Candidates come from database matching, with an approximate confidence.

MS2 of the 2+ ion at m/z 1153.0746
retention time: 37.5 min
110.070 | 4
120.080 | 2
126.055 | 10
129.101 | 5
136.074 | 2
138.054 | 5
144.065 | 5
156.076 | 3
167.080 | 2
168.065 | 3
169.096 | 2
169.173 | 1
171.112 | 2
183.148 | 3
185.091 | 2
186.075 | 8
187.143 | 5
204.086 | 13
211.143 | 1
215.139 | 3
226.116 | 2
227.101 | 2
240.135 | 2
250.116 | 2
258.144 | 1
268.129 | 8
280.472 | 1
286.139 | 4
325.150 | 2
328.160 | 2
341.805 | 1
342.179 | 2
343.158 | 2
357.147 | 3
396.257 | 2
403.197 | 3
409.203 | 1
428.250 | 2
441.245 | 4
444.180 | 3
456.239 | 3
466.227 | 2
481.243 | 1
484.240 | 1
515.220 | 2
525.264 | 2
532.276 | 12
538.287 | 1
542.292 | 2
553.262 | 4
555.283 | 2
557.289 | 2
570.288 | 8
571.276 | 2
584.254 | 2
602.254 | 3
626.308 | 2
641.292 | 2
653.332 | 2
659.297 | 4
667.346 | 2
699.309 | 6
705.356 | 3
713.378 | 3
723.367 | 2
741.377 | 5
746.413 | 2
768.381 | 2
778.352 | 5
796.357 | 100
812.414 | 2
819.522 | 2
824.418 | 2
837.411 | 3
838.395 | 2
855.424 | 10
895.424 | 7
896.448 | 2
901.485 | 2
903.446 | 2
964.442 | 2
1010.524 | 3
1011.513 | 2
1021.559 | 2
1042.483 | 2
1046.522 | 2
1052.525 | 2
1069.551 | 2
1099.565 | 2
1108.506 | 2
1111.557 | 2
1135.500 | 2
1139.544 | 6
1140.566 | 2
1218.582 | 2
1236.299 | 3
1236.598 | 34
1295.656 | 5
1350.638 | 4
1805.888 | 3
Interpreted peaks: 156.08 = y1 | 357.15 = y4 | 444.18 = y5 | 515.22 = y6 | 602.25 = y7 | 699.31 = y8 | 796.36 = y9 | 895.42 = y10 | 1042.48 = y11 | 1139.54 = y12 | 570.29 = y12(2+) | 1236.60 = y13 | 1350.64 = y14 | 1805.89 = y19 | 903.45 = y19(2+) | 215.14 = b2 | 1069.55 = b11 | 584.25 = y7-H2O | 778.35 = y9-H2O | 1218.58 = y13-H2O | 723.37 = y15-H2O(2+) | 824.42 = b9-H2O | 1052.53 = b11-NH3 | 187.14 = a2 | 167.08 = int(PS-H2O) | 171.11 = int(GI) | 183.15 = int(IP-CO) | 185.09 = int(PS) | 211.14 = int(IP) | 240.14 = int(SGI-H2O) | 258.14 = int(SGI) | 268.13 = int(PST-H2O) | 286.14 = int(PST) | 342.18 = int(PPF) | 343.16 = int(PTSG) | 441.25 = int(PPFV) | 484.24 = int(PSTPT) | 110.07 = imm. H | 120.08 = imm. F
Match: TIPSTPTSGINPPFVPPSASSGGH (confident)
Molecular formula: C102H157N27O34
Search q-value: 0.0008
Measured neutral mass: 2304.135 Da

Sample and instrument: Species: Diaphorina citri. No digest: the peptides were measured without adding a protease. Acquired on Orbitrap Fusion Lumos.